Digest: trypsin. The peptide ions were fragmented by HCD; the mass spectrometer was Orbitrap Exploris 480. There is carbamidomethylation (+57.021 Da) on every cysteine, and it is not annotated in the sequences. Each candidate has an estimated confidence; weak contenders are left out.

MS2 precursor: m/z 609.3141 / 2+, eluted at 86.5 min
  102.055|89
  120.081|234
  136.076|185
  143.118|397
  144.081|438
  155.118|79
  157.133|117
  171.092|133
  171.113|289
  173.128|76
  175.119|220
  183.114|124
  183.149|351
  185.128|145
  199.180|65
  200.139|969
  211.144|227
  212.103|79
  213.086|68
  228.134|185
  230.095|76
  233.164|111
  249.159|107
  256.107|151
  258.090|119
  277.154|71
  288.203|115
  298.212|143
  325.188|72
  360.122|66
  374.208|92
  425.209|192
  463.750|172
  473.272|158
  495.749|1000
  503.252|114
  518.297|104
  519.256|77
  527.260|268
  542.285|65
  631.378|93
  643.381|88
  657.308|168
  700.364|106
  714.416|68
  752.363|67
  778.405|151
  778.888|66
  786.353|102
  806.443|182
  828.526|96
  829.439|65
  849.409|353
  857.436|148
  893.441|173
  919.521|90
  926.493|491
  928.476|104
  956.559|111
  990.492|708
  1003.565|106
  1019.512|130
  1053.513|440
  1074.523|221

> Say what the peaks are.
y1: 175.12
y2: 288.20
y4: 518.30
y5: 631.38
y6: 778.41
y7: 893.44
y8: 990.49
y8 2+: 495.75
b2: 228.13
b3: 325.19
y6-CH4SO: 714.42
y7-CH4SO: 829.44
y8-CH4SO 2+: 463.75
a2: 200.14
int(PDM(ox)): 360.12
imm. E: 102.06

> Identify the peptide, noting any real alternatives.
NLPDM(ox)LTELR (99%)
Another precursor seems to contribute: GIVPIYEPGLEDMVHR, charge 3, m/z 608.98; its peaks: b2 171.11, y4 542.29, b6 643.38, y6 786.35, b9 926.49, y9 1053.51